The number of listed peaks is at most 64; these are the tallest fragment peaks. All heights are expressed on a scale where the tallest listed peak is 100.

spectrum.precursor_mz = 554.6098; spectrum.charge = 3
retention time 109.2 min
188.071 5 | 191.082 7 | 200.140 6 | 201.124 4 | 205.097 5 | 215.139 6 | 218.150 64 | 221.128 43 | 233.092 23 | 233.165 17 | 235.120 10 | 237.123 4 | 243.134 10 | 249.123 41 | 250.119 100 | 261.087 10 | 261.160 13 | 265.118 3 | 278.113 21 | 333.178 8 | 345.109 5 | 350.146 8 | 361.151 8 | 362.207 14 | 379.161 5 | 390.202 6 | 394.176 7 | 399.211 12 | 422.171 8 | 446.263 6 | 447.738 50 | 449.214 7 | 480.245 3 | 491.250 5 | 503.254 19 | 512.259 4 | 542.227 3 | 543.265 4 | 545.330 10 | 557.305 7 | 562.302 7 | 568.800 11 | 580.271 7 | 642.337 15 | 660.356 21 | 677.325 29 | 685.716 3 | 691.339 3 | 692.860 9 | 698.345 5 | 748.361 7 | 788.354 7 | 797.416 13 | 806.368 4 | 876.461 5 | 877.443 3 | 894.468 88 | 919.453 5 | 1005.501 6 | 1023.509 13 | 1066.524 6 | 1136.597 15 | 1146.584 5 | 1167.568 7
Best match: NYTFLEPHDVLDAK, 99%
Theoretical neutral mass: 1660.8097 Da
Intensity explained: 84%
From protein: 3-phosphoshikimate 1-carboxyvinyltransferase (aroA, O67494)
Residues: 75-88
Organism: Aquifex aeolicus
Order taken from the database: N1-Y2, A13-K14
Peak identities: 200.140 y2-H2O, 201.124 y2-NH3, 215.139 LE-CO internal, 218.150 y2, 221.128 TF-CO internal, 233.165 FL-CO internal, 235.120 PH internal, 237.123 YT-CO internal, 243.134 LE internal, 249.123 TF internal, 250.119 a2, 261.087 b2-NH3, 261.160 FL internal, 265.118 YT internal, 278.113 b2, 333.178 y3, 350.146 PHD internal, 361.151 b3-H2O, 362.207 TFL internal, 379.161 b3, 390.202 y7-H2O(2+), 399.211 y7(2+), 446.263 y4, 447.738 y8(2+), 449.214 PHDV internal, 491.250 TFLE internal, 503.254 y9-H2O(2+), 512.259 y9(2+), 545.330 y5, 562.302 PHDVL internal, 568.800 y10(2+), 642.337 y11(2+), 660.356 y6, 677.325 PHDVLD internal, 692.860 y12(2+), 797.416 y7, 876.461 y8-H2O, 877.443 y8-NH3, 894.468 y8, 1005.501 y9-H2O, 1023.509 y9, 1136.597 y10

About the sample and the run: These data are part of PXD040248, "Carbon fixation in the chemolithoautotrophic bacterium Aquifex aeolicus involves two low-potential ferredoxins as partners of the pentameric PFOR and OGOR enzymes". Material from Aquifex aeolicus was analysed. Sample conditions: strain: VF5; material: cells; medium: SME mineral medium with H2/CO2 and thiosulfate; time: late exponential phase; extract: soluble fraction. Digest: trypsin. Instrument and fragmentation method: Q Exactive, HCD.